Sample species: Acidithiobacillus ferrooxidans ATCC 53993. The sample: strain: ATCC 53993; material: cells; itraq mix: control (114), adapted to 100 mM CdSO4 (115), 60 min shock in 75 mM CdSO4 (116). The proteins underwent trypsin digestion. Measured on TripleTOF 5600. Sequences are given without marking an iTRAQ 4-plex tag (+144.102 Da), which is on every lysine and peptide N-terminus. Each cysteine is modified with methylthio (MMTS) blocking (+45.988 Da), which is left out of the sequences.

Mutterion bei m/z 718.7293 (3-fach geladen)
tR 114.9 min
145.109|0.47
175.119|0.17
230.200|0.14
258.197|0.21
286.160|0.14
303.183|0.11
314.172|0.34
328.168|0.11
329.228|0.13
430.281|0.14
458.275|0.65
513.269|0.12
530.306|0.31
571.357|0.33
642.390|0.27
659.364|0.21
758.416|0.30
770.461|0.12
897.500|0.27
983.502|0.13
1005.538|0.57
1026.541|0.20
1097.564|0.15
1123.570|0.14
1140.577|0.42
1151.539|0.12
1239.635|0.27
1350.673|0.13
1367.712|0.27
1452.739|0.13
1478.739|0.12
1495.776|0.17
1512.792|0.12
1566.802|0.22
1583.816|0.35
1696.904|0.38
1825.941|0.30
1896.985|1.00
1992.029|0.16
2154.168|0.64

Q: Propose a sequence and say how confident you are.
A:
1. IAEIAQQVNERVENIGAR, 99%

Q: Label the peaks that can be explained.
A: y1 = 175.119, y3 = 303.183, y5 = 530.306, y7 = 758.416, y13 = 1512.792, y14 = 1583.816, y15 = 1696.904, y16 = 1825.941, y17 = 1896.985, b1 = 258.197, b2 = 329.228, b3 = 458.275, b4 = 571.357, b5 = 642.390, b6 = 770.461, y5-NH3 = 513.269, y8-NH3 = 897.500, y9-NH3 = 1026.541, y10-NH3 = 1140.577, y11-NH3 = 1239.635, y12-NH3 = 1367.712, y13-NH3 = 1495.776, y14-NH3 = 1566.802, a1 = 230.200, a3 = 430.281, p = 2154.168, internal AEI = 314.172, whole tag = 145.109

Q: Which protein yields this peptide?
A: ATP-dependent protease ATPase subunit HslU (hslU, B5ENS6), residues 373 to 390.